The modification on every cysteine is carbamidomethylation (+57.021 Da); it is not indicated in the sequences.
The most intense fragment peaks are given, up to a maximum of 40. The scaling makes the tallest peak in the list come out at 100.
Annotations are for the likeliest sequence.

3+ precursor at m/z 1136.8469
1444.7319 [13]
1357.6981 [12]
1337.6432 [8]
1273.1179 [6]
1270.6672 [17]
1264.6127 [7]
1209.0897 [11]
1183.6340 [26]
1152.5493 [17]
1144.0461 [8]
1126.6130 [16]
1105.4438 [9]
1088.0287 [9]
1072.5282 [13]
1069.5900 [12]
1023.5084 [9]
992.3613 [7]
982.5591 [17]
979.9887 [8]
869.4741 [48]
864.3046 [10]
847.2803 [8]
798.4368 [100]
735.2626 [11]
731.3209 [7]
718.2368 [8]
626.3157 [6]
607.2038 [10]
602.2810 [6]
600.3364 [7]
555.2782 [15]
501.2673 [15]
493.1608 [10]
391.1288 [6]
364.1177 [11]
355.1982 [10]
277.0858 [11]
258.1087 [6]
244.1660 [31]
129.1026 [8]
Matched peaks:
y1-H2O 129.1026
y2 244.1660
QE internal 258.1087
EM[Oxidation] internal 277.0858
y3-H2O 355.1982
b3 364.1177
M[Oxidation]EN internal 391.1288
b4 493.1608
y4 501.2673
PTVQE internal 555.2782
y5 600.3364
b5 607.2038
b6-NH3 718.2368
b6 735.2626
y7 798.4368
b7-NH3 847.2803
b7 864.3046
y8 869.4741
y19(2+) 979.9887
y9 982.5591
b8 992.3613
y20(2+) 1023.5084
y10 1069.5900
y21(2+) 1088.0287
b9 1105.4438
y11 1126.6130
y22(2+) 1152.5493
y12 1183.6340
y23(2+) 1209.0897
y24-NH3(2+) 1264.6127
y13 1270.6672
y24(2+) 1273.1179
y25(2+) 1337.6432
y14 1357.6981
y15 1444.7319
Match: SEM[Oxidation]ENQEQIEESKEQESSSGGSLAPTVQEPK
Estimated probability: 99%
Error: +0.9 ppm
Bonds covered: 22 of 30
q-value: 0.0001
Protein's organism: Mus musculus

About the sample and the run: Organism(s): Mus musculus. The sample: strain: T. gondii ME49 expressing GFP and luciferase; material: bone marrow-derived dendritic cells; treatment: Toxoplasma gondii infection; time: 2 h post-infection. Enzymatic digestion was performed using trypsin. Setup: Q Exactive HF, HCD.